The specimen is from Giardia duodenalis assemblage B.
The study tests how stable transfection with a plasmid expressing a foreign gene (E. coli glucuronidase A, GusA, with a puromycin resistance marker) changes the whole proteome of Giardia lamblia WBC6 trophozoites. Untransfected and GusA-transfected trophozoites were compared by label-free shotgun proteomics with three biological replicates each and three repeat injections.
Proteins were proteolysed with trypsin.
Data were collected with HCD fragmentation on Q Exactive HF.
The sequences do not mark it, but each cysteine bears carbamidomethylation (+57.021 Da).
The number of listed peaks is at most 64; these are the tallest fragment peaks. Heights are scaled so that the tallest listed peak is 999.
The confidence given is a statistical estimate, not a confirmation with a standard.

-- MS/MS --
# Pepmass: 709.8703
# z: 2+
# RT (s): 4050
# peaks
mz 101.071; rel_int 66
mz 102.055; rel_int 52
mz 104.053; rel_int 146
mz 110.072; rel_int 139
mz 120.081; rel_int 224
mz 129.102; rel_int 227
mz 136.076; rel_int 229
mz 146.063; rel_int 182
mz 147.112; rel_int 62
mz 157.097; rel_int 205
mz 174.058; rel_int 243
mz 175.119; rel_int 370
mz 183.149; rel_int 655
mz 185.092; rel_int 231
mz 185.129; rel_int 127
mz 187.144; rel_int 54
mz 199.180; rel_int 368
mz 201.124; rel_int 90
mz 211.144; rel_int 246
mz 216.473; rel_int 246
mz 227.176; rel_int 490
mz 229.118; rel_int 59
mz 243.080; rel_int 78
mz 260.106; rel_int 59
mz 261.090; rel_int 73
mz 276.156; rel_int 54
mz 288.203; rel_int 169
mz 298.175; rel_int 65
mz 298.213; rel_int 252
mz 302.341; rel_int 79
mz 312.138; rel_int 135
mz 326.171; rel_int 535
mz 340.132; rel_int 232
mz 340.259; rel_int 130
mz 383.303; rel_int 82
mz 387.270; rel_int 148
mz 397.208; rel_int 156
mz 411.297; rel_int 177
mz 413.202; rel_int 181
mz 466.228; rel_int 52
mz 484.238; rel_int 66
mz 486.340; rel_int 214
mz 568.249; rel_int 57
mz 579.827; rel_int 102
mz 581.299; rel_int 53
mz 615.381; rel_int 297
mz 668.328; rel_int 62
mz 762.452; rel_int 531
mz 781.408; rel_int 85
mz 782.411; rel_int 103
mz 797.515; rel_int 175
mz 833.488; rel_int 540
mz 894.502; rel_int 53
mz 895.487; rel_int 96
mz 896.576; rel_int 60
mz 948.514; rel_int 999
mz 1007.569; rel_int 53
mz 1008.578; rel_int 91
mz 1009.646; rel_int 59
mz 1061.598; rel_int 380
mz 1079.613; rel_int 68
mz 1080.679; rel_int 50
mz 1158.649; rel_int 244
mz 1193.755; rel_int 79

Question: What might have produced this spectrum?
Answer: (ac)-MSPLDAFEVVLR
Confidence: high, 99%

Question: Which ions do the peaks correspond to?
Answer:
102.06  Imm-E
104.05  Imm-M
120.08  Imm-F
146.06  a1
157.10  internal-SP-CO
174.06  b1
175.12  y1
183.15  internal-PL-CO
185.09  internal-SP
201.12  internal-LD-CO
211.14  internal-PL
229.12  internal-LD
243.08  b2-H2O
261.09  b2
288.20  y2
298.18  internal-SPL
326.17  internal-PLD
340.13  b3-H2O
387.27  y3
397.21  internal-PLDA
413.20  internal-SPLD
486.34  y4
568.25  b5-H2O
579.83  y10++
615.38  y5
762.45  y6
833.49  y7
948.51  y8
1061.60  y9
1158.65  y10
Probable co-eluting peptide: LLLALILSSAFEK [z=2] - y1 147.11, b2 227.18, y2 276.16, b3 340.26, b4 411.30, y6 668.33, y7 781.41